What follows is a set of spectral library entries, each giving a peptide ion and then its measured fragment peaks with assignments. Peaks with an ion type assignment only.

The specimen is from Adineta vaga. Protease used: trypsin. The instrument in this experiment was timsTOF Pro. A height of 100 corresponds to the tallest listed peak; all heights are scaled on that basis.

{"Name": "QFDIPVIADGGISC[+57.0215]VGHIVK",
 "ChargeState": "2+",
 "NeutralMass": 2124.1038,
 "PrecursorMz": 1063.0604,
 "moz": [2125.11, 1621.87, 391.16, 504.24, 813.44, 1054.54, 486.24, 487.22, 1312.66, 374.13, 476.25, 899.48, 1069.59, 373.15, 1242.64, 700.36, 1241.63, 276.13, 553.35, 683.34, 248.14, 1313.68, 496.32, 652.41, 601.30, 1126.61, 796.43, 583.29, 981.49, 359.27, 310.21, 1294.64, 584.28, 376.19, 990.01, 425.24, 884.49, 1039.50],
 "rel": [100, 56, 32, 17, 13, 13, 8, 8, 7, 7, 6, 6, 5, 5, 5, 5, 4, 4, 4, 4, 4, 4, 3, 3, 3, 3, 3, 2, 2, 2, 2, 2, 1, 1, 1, 1, 1, 1],
 "ion": ["precursor", "y16", "b3", "b4", "b7", "precursor-NH3^2", "b4-H2O", "b4-NH3", "y13", "b3-NH3", "a4", "y8", "y10", "b3-H2O", "y12 iso1", "b6", "y12", "b2", "y5", "b6-NH3", "a2", "b13", "y4", "y6", "b5", "y11", "b7-NH3", "b5-H2O", "b9-H2O", "y3", "int(IPV)", "y13-H2O", "b5-NH3", "int(FDI)", "b19^2", "int(DIPV)", "b8", "b10-NH3"]}
Assignment confidence: 99%

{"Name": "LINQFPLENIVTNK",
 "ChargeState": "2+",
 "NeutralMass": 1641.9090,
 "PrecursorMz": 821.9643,
 "moz": [1027.58, 1174.65, 616.35, 1416.74, 341.22, 1642.92, 469.28, 813.45, 461.27, 390.18, 587.83, 503.26, 588.35, 1398.74, 688.40, 243.11, 666.38, 362.20, 930.53, 567.32, 1302.71, 642.86, 356.19, 340.19, 1156.64],
 "rel": [100, 29, 26, 24, 17, 14, 13, 12, 12, 11, 10, 9, 9, 8, 8, 8, 7, 6, 4, 4, 3, 3, 3, 2, 2],
 "ion": ["y9", "y10", "b5", "y12", "b3", "precursor", "b4", "precursor-NH3^2", "y4", "int(NQF)", "y10^2", "int(INQF)", "a5", "y12-H2O", "y6", "int(NQ)", "int(PLENIV)", "y3", "y8", "int(PLENI)", "y11", "y11-H2O^2", "int(INQ)", "int(PLE)", "y10-H2O"]}
Assignment confidence: 99%

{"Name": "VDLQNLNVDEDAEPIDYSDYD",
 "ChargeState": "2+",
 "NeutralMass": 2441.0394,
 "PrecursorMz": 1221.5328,
 "moz": [987.39, 1455.65, 896.48, 1116.44, 683.37, 691.30, 797.41, 499.17, 644.22, 879.46, 1011.50, 777.26, 662.23, 666.34, 1326.63, 780.39, 326.17, 1437.64, 969.39, 412.14, 1140.55, 366.13, 993.48, 576.27, 481.16, 297.11, 1431.53, 1255.59, 442.23, 479.21, 570.29, 251.10],
 "rel": [100, 37, 36, 24, 17, 15, 15, 13, 13, 13, 10, 10, 10, 8, 8, 8, 7, 6, 6, 5, 5, 4, 4, 3, 3, 3, 3, 3, 3, 2, 2, 2],
 "ion": ["y8", "b13", "b8", "y9", "b6", "int(PIDYSD)", "b7", "y4", "y5-H2O", "b8-NH3", "b9", "y6", "y5", "b6-NH3", "b12", "b7-NH3", "int(PID)", "b13-H2O", "y8-H2O", "y3", "b10", "int(DYS)", "b9-H2O", "int(PIDYS)", "y4-H2O", "y2", "y12", "b11", "int(LNVD)", "int(IDYS)", "b5", "int(YS)"]}
Assignment confidence: 99%

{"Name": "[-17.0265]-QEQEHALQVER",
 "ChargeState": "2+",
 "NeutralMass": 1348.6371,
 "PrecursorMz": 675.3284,
 "moz": [1349.65, 715.41, 852.47, 644.37, 635.24, 706.28, 531.29, 607.25, 666.31, 819.36, 981.52, 369.14, 947.42, 546.28, 678.29, 403.23, 1175.53, 1109.58, 1046.49, 304.16],
 "rel": [100, 16, 12, 9, 8, 6, 5, 5, 5, 4, 4, 3, 2, 2, 2, 2, 2, 1, 1, 1],
 "ion": ["precursor", "y6", "y7", "y5", "b5", "b6", "y4", "a5", "precursor-H2O^2", "b7", "y8", "b3", "b8", "y9-H2O^2", "a6", "y3", "b10", "y9", "b9", "y2"]}
Assignment confidence: 99%

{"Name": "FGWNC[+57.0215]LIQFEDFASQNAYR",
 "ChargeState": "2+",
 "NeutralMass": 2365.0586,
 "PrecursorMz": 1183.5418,
 "moz": [2366.07, 891.42, 738.35, 1200.53, 778.33, 1019.48, 809.39, 1475.65, 1166.54, 956.46, 505.22, 863.42, 665.25, 761.31, 523.26, 874.39, 750.34],
 "rel": [100, 5, 4, 3, 3, 3, 3, 2, 2, 2, 2, 2, 2, 2, 1, 1, 1],
 "ion": ["precursor", "b7", "y6", "y10", "b6", "b8", "y7", "y12", "b9", "y8", "b4", "a7", "b5", "b6-NH3", "y4", "b7-NH3", "a6"]}
Assignment confidence: 99%